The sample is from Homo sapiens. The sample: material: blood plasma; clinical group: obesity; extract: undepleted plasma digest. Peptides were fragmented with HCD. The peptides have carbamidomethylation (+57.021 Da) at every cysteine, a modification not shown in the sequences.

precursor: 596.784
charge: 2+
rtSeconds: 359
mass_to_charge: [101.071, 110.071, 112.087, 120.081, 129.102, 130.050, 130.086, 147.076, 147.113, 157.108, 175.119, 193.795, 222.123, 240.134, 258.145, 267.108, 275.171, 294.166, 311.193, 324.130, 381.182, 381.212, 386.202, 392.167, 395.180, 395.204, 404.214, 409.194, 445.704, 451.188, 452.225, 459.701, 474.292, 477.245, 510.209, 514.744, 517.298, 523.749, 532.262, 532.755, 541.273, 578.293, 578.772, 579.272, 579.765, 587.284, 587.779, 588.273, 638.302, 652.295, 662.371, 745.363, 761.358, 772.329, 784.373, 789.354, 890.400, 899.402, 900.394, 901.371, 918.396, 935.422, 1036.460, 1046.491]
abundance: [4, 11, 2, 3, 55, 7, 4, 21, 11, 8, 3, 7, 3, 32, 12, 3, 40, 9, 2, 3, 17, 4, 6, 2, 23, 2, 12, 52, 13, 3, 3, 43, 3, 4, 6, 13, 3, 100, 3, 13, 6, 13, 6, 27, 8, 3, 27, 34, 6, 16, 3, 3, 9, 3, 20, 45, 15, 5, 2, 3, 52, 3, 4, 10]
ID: RHDWGHEKQ [confident, 99%]
Molecular formula: C51H73N19O15; Bond coverage: 7 of 8; Source protein: Kininogen-1 (KNG1, P01042); Residues: 428-436; Taxon: Homo sapiens; Neutral mass: 1191.553 Da; Order taken from the database: W4-G5
Assigned peaks:
* 147.076 = y1 +Q
* 275.171 = y2 +K
* 404.214 = y3 +E
* 541.273 = y4 +H
* 784.373 = y6 +WG
* 899.402 = y7 +D
* 1036.460 = y8 +H
* 294.166 = b2 +RH
* 409.194 = b3 +D
* 652.295 = b5 +WG
* 789.354 = b6 +H
* 395.180 = b6^2
* 918.396 = b7 +E
* 459.701 = b7^2
* 1046.491 = b8 +K
* 523.749 = b8^2
* 130.050 = y1-17
* 258.145 = y2-17
* 386.202 = y3-18
* 392.167 = b3-17
* 772.329 = b6-17
* 901.371 = b7-17
* 451.188 = b7-17^2
* 514.744 = b8-18^2
* 761.358 = a6
* 890.400 = a7
* 587.779 = precursor-18^2
* 588.273 = precursor-17^2
* 267.108 = int HE
* 324.130 = int GHE
* 395.204 = int HEK
* 452.225 = int GHEK
* 510.209 = int WGHE
* 101.071 = immonium Q
* 110.071 = immonium H
* 112.087 = immonium R-17